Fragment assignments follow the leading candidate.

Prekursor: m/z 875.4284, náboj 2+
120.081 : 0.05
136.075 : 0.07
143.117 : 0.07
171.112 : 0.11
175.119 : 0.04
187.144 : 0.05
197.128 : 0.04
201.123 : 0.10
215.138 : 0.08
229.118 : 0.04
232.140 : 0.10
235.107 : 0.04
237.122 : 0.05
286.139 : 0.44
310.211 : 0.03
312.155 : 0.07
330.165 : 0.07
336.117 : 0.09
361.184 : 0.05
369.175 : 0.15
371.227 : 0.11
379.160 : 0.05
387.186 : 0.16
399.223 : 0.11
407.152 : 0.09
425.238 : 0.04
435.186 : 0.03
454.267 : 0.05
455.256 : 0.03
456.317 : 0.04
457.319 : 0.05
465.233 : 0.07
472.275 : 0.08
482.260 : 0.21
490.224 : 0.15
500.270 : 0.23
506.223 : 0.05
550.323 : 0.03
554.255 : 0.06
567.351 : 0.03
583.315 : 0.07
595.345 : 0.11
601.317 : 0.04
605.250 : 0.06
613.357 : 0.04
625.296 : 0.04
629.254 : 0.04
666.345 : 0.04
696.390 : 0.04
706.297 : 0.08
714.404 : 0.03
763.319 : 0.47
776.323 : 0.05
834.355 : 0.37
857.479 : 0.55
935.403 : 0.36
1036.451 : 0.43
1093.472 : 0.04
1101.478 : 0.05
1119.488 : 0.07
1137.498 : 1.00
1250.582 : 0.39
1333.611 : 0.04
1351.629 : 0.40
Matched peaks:
m/z 175.12: y1
m/z 232.14: y2
m/z 361.18: y3
m/z 490.22: y4
m/z 605.25: y5
m/z 706.30: y6
m/z 763.32: y7
m/z 834.36: y8
m/z 935.40: y9
m/z 1036.45: y10
m/z 1137.50: y11
m/z 1250.58: y12
m/z 1351.63: y13
m/z 171.11: b2
m/z 286.14: b3
m/z 399.22: b4
m/z 500.27: b5
m/z 613.36: b6
m/z 714.40: b7
m/z 1119.49: y11-H2O
m/z 1333.61: y13-H2O
m/z 482.26: b5-H2O
m/z 595.35: b6-H2O
m/z 696.39: b7-H2O
m/z 143.12: a2
m/z 371.23: a4
m/z 472.28: a5
m/z 187.14: int. IT-CO
m/z 197.13: int. IT-H2O
m/z 201.12: int. LD-CO
m/z 215.14: int. IT
m/z 229.12: int. LD
m/z 312.16: int. DIT-H2O
m/z 330.17: int. DIT
Interpretation: GLDITITTTAGTDEEGR (confident)
PTMs: none | Elemental formula: C71H120N20O31 | Theoretical neutral mass: 1748.8428 Da | Precursor mass error: -0.3 ppm | Explained intensity: 74% | Protein: Large ribosomal subunit protein uL5 (rplE, Q9KNZ6) | Protein positions: 151-167 | Organism: Vibrio cholerae | Measured neutral mass: 1748.842 Da

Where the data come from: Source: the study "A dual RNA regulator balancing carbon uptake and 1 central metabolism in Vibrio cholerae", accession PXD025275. The sample comes from Vibrio cholerae O1 biovar El Tor str. N16961. Recorded for this sample: material: cell lysate immunoprecipitate; genotype: wild type with SPA-tagged vcdP over-expression plasmid; treatment: anti-FLAG pull-down; medium: LB; time: mid-log phase. Peptides were produced with trypsin as the protease. The fragmentation method was HCD, and the measurements were made on Q Exactive Plus.